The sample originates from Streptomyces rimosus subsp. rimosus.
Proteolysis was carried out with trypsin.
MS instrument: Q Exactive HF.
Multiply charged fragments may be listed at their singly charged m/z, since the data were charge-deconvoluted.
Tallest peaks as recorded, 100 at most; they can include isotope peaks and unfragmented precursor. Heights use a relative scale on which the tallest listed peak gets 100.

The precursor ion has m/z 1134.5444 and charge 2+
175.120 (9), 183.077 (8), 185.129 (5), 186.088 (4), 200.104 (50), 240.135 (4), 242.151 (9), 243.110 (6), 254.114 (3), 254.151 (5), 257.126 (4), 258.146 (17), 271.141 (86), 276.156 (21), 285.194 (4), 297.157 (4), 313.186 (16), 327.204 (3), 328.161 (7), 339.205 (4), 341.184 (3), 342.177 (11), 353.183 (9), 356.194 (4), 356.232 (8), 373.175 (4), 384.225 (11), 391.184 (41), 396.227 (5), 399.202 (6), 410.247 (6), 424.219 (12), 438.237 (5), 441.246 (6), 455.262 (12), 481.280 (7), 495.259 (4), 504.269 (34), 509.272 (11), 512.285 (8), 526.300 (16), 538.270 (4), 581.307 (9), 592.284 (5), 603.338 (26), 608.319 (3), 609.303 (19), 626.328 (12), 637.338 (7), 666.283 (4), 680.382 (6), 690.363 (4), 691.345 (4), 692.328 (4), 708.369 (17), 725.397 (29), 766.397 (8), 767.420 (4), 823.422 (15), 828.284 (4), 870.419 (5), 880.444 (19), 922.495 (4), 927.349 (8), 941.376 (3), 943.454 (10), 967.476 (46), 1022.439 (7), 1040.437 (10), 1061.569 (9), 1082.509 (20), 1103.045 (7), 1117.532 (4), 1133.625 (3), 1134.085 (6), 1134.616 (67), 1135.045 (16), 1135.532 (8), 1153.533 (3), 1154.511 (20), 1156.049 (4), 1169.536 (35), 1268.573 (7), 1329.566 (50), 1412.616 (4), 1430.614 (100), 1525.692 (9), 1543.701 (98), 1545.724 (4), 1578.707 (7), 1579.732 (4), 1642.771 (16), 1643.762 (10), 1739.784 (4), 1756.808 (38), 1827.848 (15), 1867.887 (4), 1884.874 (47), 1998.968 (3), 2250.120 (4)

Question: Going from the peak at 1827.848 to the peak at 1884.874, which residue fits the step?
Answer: Delta = 57.026; match: glycine (G) (residue mass 57.021).

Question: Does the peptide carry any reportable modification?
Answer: Yes. Reportable: carbamidomethylation on C11.

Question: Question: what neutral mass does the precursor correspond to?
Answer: Subtract 1.00728 from the m/z and multiply the result by 2: 2267.074 Da.

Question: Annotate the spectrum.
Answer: 276.156 = y2 +EK, 391.184 = y3 +D, 504.269 = y4 +I, 603.338 = y5 +V, 766.397 = y6 +Y, 823.422 = y7 +G, 880.444 = y8 +G, 967.476 = y9 +S, 1082.509 = y10 +D, 1169.536 = y11 +S, 1329.566 = y12 +C(+57.02), 1430.614 = y13 +T, 1543.701 = y14 +L, 1642.771 = y15 +V, 1756.808 = y16 +N, 1827.848 = y17 +A, 1884.874 = y18 +G, 200.104 = b2 +AQ, 271.141 = b3 +A, 384.225 = b4 +L, 441.246 = b5 +G, 512.285 = b6 +A, 626.328 = b7 +N, 725.397 = b8 +V, 258.146 = y2-H2O, 373.175 = y3-H2O, 1412.616 = y13-H2O, 1525.692 = y14-H2O, 1739.784 = y16-NH3, 183.077 = b2-NH3, 254.114 = b3-NH3, 424.219 = b5-NH3, 495.259 = b6-NH3, 608.319 = b7-H2O, 609.303 = b7-NH3, 708.369 = b8-NH3, 922.495 = b10-NH3, 356.232 = a4, 185.129 = int AL, 186.088 = int AN, 242.151 = int ALG, 243.110 = int GAN, 313.186 = int QAL, 327.204 = int NVL, 342.177 = int GANV, 356.194 = int LGAN, 1643.762 = y15 iso1

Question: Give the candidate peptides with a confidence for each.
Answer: AQALGANVLTC(+57.02)SDSGGYVIDEK
Est. probability: 0.99

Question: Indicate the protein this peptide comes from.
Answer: Glutamate dehydrogenase (gdhA, A0ABY3YYN8), residues 264 to 285.

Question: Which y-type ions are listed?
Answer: y2, y3, y4, y5, y6, y7, y8, y9, y10, y11, y12, y13, y14, y15, y16, y17 and y18.